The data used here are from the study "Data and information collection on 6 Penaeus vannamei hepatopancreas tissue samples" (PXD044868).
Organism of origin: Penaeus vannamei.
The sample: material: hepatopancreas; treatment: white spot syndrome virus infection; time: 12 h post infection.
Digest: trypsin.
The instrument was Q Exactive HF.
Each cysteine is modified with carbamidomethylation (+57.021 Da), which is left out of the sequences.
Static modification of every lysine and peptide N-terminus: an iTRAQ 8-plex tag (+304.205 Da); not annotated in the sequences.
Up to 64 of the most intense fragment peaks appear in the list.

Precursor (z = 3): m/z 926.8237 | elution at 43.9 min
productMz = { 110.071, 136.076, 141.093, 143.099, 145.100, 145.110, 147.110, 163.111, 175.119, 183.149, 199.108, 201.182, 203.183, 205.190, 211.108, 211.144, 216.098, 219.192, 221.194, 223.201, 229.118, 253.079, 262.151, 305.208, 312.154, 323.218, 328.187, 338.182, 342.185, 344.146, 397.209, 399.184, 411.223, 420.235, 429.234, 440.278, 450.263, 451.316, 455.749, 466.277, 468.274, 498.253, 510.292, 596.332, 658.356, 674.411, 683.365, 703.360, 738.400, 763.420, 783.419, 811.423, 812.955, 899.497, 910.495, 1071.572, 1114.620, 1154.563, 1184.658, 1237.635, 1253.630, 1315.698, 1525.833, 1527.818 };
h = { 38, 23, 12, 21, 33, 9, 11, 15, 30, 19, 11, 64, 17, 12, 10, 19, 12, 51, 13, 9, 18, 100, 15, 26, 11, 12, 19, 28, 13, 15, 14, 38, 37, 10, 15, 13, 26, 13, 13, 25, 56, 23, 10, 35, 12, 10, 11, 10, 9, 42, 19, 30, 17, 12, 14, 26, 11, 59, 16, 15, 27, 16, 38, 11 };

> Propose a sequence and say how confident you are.
* YQSQVEDVPIMIGDKEYR (0.99)

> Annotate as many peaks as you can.
1154.563: b7; 468.274: b1; 763.420: y10²⁺; 1525.833: y10; 596.332: b2; 175.119: y1; 811.423: b4; 338.182: y2; 1253.630: b8; 1071.572: y6; 450.263: y4²⁺; 136.076: Imm-Y; 812.955: y11²⁺; 1315.698: y8; 1184.658: y7; 344.146: int. VED; 910.495: b5; 440.278: a1; 342.185: int. PIM; 658.356: y8²⁺; 683.365: b3; 312.154: int. DVP

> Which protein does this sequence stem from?
Multifunctional fusion protein (P5CDh, A0A3Q9QX36), residues 60 to 77 (shared; other genes: 1).